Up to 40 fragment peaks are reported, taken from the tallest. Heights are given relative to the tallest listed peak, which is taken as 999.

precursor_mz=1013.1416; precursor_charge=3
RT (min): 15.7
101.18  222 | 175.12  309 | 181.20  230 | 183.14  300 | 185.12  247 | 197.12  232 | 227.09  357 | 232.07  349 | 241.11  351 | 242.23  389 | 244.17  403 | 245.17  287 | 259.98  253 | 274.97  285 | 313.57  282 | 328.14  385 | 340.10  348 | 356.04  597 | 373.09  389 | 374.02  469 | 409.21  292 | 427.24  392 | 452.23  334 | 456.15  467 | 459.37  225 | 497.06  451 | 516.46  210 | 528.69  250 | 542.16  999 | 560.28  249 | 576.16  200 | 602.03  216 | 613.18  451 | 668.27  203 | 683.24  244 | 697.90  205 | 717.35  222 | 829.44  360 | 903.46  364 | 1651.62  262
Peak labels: y1 175.12, y7 903.46, y7^2 452.23, y9^2 560.28, y12^2 717.35, y14 1651.62, b2 244.17, b3 373.09, b2-NH3 227.09, b3-NH3 356.04, b5-NH3 542.16, b6-NH3 613.18, b7-H2O 683.24, a1 101.18
Sequence: QDEADAALQMITVSMQDASEQKTELER
Est. probability: 0.90
PTMs: none
Precursor error: +0.5 ppm
Neutral mass: 3036.403 Da
Stretches of unproven order: Q1-D2, A4-V13, S14-M15, Q16-A18, S19-E20, Q21-E26

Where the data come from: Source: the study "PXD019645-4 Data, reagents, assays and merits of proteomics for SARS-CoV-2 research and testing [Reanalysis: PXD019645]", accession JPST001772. Cell lysates digested, fractionated, analysed by LC-MS/MS on an Orbitrap Fusion Lumos. Cleaved with trypsin. The instrument used was Orbitrap Fusion Lumos. Fragment tolerance: 0.5 m/z.